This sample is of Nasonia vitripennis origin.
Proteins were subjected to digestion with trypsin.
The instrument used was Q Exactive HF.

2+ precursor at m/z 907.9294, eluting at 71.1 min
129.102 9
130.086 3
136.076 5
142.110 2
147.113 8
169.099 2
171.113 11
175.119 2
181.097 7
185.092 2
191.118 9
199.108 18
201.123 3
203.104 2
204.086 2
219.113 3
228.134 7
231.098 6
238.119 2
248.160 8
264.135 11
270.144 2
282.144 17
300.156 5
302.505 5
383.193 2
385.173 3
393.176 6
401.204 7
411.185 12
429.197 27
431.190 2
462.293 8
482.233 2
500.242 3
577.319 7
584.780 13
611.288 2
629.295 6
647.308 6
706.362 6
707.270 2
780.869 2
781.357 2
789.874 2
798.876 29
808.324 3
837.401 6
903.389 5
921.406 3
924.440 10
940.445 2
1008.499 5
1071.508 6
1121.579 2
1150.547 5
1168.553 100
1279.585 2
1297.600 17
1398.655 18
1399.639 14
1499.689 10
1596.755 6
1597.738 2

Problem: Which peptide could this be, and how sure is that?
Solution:
1. FAPTTEPFSMEDTITK: almost certain, 99%

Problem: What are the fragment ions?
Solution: y1-H2O 129.10, y1-NH3 130.09, y1 147.11, internal AP 169.10, internal PT-CO 171.11, internal PT-H2O 181.10, internal TT-H2O 185.09, a2 191.12, internal PT 199.11, internal TT 203.10, b2 219.11, internal TE 231.10, y2 248.16, internal APT 270.14, internal PTT-H2O 282.14, internal PTT 300.16, internal PTTE 429.20, y4 462.29, b5-H2O 500.24, y5 577.32, y10²⁺ 584.78, b6-H2O 629.30, b6 647.31, y6 706.36, internal PFSMED 707.27, y14-H2O²⁺ 789.87, y14²⁺ 798.88, y7 837.40, y8 924.44, y9 1071.51, y10-H2O 1150.55, y10 1168.55, y11-H2O 1279.59, y11 1297.60, y12 1398.66, y13 1499.69, y14 1596.76

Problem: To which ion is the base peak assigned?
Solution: At m/z 1168.553 the ion is y10, which denotes the last 10 residues (PFSMEDTITK), charge 1+.

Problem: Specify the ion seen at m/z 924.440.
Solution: m/z 924.440 corresponds to y8, i.e. the last 8 residues (SMEDTITK), charge 1+.